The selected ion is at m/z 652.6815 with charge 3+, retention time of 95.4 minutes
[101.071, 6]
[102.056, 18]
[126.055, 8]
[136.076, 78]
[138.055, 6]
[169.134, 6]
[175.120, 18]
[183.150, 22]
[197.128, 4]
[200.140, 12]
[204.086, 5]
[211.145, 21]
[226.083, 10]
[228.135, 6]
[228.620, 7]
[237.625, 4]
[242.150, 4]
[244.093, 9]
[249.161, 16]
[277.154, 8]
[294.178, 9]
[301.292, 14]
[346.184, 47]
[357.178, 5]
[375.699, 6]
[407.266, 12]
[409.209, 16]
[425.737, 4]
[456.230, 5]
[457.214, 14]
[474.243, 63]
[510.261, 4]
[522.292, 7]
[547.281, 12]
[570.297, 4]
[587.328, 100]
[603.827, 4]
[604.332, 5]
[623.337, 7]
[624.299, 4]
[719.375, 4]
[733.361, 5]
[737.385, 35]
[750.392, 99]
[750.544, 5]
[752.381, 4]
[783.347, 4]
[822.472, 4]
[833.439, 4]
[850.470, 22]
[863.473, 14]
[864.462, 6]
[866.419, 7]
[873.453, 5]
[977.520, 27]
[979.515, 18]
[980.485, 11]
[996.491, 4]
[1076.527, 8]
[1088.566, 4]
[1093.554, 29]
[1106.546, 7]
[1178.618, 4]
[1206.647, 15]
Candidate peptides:
1. IPPVN[Deamidated]TNLENLYLQGNR (confidence 0.95)
Mods: deamidation on N5
Monoisotopic mass: 1955.0112 Da
Precursor error: +5.8 ppm
Backbone bonds with an ion: 13 of 16
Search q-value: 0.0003
Source protein: Fibromodulin (FMOD, Q06828)
Protein's organism: Homo sapiens
Fragment annotation:
  101.071 immonium Q
  102.056 immonium E
  136.076 immonium Y
  169.134 internal PV-CO
  175.120 y1
  183.150 a2
  197.128 internal PV
  200.140 internal NL-CO
  211.145 b2
  226.083 internal EN-H2O
  228.135 internal NL
  237.625 y4²⁺
  242.150 internal LQ
  244.093 internal EN
  249.161 internal LY-CO
  277.154 internal LY
  346.184 y3
  357.178 internal NLE
  375.699 y6²⁺
  407.266 b4
  409.209 internal PPVN[Deamidated]
  456.230 y4-H2O
  457.214 y4-NH3
  474.243 y4
  522.292 b5
  570.297 y5-NH3
  587.328 y5
  623.337 b6
  624.299 internal PPVN[Deamidated]TN
  719.375 b7-H2O
  733.361 y6-NH3
  737.385 b7
  750.392 y6
  822.472 a8
  833.439 b8-NH3
  850.470 b8
  863.473 y7
  873.453 y15²⁺
  977.520 y8
  979.515 b9
  1076.527 b10-NH3
  1093.554 b10
  1206.647 b11

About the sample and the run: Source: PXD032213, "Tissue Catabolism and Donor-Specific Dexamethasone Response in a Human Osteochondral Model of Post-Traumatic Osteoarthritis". The sample under study is from Homo sapiens. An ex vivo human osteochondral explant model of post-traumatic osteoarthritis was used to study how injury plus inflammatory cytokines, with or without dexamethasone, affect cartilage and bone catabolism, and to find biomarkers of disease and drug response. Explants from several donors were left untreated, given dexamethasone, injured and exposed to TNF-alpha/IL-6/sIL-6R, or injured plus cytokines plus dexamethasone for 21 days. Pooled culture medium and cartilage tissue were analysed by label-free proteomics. Sample conditions: material: articular cartilage; clinical group: normal (Collins grade 0-1); treatment: no treatment; time: 21 days culture; medium: low-glucose phenol red-free DMEM. For digestion, trypsin was used. Mass spectrometer: Q Exactive HF-X. Fragmentation method: HCD.